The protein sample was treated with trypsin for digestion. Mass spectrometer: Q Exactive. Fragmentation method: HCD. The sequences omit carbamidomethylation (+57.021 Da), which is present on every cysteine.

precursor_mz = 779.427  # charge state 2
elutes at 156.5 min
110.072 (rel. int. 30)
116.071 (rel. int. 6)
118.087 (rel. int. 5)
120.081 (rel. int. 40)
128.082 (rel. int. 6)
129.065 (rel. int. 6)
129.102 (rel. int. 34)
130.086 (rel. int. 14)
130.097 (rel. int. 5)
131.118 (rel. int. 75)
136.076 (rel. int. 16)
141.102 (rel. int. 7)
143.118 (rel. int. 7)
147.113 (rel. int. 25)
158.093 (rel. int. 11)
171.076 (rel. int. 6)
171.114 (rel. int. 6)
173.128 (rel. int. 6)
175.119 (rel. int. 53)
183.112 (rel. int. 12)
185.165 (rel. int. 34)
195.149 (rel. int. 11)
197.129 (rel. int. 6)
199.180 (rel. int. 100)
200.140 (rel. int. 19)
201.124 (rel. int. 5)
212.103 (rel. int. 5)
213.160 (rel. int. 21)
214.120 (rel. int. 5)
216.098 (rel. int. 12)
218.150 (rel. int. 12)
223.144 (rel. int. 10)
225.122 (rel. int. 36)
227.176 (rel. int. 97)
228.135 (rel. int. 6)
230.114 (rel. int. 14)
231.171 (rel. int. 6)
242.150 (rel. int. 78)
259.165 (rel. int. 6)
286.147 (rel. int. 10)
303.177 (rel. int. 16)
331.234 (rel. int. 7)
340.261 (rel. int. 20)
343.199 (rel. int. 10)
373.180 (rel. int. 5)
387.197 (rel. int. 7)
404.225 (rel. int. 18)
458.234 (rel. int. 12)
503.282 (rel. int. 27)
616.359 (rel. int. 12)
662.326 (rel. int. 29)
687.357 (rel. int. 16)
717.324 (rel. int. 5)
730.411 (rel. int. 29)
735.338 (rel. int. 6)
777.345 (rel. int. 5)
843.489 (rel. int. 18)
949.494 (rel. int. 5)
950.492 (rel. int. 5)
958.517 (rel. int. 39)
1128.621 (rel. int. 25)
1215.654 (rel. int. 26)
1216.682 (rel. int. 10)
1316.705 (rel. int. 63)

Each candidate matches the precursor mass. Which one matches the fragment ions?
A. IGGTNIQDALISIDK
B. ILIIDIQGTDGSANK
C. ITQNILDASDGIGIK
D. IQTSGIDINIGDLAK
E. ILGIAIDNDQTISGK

The answer is D.

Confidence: 0.99
Matched peaks:
129.102 → y(1)-H2O
130.086 → y(1)-NH3
147.113 → y(1)
200.140 → y(2)-H2O
201.124 → y(2)-NH3
218.150 → y(2)
225.122 → b(2)-NH3
242.150 → b(2)
331.234 → y(3)
343.199 → b(3)
503.282 → y(5)
616.359 → y(6)
730.411 → y(7)
843.489 → y(8)
958.517 → y(9)
1128.621 → y(11)
1215.654 → y(12)
1316.705 → y(13)